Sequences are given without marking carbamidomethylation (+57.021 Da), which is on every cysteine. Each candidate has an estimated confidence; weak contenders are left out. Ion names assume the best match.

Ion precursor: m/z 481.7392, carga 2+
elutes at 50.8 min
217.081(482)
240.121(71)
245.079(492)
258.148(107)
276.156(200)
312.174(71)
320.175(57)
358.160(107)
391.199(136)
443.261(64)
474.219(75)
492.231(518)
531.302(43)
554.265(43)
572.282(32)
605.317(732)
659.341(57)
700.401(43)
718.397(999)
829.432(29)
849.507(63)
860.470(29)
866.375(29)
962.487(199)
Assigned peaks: 276.156 [y(2)], 492.231 [y(4)], 605.317 [y(5)], 718.397 [y(6)], 245.079 [b(2)], 358.160 [b(3)], 572.282 [b(5)], 258.148 [y(2)-H2O], 474.219 [y(4)-H2O], 700.401 [y(6)-H2O], 829.432 [y(7)-H2O], 217.081 [a(2)]
Best hit: DELLTDEK, 0.99
Formula: C40H67N9O18; Calculated monoisotopic mass: 961.4604 Da; Precursor mass error: +3.6 ppm; Explained intensity: 82%; Bond coverage: 5 of 7; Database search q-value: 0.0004; Residues the ladder does not order: D1-E2, E7-K8

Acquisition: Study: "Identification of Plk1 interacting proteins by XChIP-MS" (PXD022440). Species of origin: Xenopus laevis. The sample: material: chromatin immunoprecipitate from sperm nuclei replicated in egg extract; extract: formaldehyde cross-linked chromatin immunoprecipitation, in-gel tryptic digest. Digestion of the proteins employed trypsin. Acquisition was done on TripleTOF 4600.